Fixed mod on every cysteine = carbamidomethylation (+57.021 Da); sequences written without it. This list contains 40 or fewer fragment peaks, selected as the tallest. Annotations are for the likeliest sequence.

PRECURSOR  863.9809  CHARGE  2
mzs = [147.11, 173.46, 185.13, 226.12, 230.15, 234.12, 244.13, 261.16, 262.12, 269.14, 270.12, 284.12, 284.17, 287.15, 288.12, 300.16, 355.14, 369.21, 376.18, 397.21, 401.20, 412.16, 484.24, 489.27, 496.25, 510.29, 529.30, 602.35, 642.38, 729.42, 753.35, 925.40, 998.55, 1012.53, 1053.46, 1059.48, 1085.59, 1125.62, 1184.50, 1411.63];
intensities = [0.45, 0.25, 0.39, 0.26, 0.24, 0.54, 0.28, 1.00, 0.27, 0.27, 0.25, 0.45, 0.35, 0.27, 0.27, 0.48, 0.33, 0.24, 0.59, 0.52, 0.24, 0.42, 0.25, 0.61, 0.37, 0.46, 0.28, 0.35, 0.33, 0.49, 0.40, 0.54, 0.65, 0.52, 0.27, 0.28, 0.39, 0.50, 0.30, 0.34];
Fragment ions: 147.11: y(1) +K; 261.16: y(2) +N; 376.18: y(3) +D; 489.27: y(4) +I; 602.35: y(5) +I; 998.55: y(9); 1085.59: y(10) +S; 230.15: b(2) +KT; 529.30: b(5) +GEL; 642.38: b(6) +L; 729.42: b(7) +S; 1012.53: b(10) +PGE; 1125.62: b(11) +I; 244.13: y(2)-NH3; 284.12: internal PGE; 288.12: internal TGE; 300.16: internal GEL; 397.21: internal PGEI; 401.20: internal TGEL; 510.29: internal PGEII
Likeliest peptide: KTGELLSPGEIIIDNK, very strong, 99%
Modifications: none
Formula: C76H131N19O26
Calculated mass: 1725.9513 Da
Explained intensity: 58%
Bond coverage: 10 of 15
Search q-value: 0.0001
Observed mass: 1725.947 Da
Order not shown by the fragments: K1-T2, G3-L5, P8-E10

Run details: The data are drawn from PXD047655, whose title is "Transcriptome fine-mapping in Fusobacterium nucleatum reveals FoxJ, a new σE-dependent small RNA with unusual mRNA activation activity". The specimen is from Fusobacterium nucleatum subsp. nucleatum ATCC 23726. Experimental condition: strain: ATCC 23726; material: cells; genome: NZ_CP028109.1. Digestion: trypsin. Instrument: Orbitrap Fusion; fragmentation: HCD.